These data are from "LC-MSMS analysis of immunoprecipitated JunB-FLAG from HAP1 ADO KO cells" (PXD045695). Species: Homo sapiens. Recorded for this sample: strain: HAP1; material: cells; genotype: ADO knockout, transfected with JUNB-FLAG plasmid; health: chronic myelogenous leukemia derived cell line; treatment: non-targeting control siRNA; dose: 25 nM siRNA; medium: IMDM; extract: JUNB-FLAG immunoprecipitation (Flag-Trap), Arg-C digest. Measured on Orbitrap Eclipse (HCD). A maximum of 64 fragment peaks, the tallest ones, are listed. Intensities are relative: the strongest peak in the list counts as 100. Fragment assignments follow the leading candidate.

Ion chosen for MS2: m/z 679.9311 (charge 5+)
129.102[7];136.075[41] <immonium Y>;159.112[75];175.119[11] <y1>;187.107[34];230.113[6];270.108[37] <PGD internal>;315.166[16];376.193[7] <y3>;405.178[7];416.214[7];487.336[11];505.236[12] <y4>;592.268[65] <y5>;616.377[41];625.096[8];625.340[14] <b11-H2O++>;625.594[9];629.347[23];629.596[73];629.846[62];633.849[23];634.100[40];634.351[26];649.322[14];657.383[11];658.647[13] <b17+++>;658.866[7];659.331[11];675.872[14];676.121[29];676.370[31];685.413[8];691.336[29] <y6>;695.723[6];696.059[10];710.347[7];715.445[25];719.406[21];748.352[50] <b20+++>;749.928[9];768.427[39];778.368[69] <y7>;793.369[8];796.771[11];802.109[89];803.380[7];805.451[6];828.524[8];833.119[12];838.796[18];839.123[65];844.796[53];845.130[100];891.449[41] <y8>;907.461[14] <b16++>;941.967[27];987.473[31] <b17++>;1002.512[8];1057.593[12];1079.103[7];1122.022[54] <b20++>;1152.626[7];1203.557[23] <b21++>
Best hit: LQGQRHGMFLVRDSSTC[+57.0215]PGDYVLSVSENSR (confidence 90%)
Modified residues: carbamidomethylation on C17; Chemical formula: C142H227N45O48S2; Monoisotopic mass: 3394.6147 Da; Matched intensity: 31%; Bond coverage: 11 of 29; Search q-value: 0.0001; Source protein: Crk-like protein (CRKL, P46109); Species: Homo sapiens; Precursor neutral mass: 3394.619 Da; Order not fixed by the main ion series: L1-T16, P18-D20, N28-S29